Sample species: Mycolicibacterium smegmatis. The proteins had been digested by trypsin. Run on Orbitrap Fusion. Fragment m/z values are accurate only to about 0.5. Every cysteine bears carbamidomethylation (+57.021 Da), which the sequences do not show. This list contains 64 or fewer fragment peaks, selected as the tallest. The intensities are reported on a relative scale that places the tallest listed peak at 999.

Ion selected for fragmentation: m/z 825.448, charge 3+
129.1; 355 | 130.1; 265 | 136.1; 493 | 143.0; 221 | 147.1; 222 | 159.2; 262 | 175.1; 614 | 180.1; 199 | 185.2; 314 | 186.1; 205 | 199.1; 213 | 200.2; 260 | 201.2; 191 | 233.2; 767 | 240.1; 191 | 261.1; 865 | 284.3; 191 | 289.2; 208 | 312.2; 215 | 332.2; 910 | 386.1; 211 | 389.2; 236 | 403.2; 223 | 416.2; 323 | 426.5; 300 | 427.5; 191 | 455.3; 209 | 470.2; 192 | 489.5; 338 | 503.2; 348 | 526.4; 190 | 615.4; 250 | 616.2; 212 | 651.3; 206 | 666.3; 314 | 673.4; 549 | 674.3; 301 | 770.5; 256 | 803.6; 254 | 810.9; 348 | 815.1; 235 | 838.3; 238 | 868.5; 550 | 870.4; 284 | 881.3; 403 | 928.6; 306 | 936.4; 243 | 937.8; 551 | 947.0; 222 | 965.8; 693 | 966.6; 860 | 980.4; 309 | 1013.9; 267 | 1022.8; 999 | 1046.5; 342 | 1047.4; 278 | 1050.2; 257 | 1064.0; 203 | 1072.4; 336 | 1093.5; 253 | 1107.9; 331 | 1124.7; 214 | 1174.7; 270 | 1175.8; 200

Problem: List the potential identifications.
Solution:
* LFAVLGSSLALGDHLVAHPQSWR, very strong, 99%

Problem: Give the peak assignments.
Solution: imm(W) at 159.2, y1 at 175.1, a2 at 233.2, b2 at 261.1, b3 at 332.2, a4 at 403.2, b5-H2O at 526.4, y5 or y11^2 at 673.4, y7 at 881.3, y17^2 at 937.8, y18^2 at 965.8, y8 at 980.4, y19^2 at 1022.8, y20^2 at 1072.4, y9 at 1093.5, y21^2 at 1107.9

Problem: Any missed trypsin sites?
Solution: No missed sites.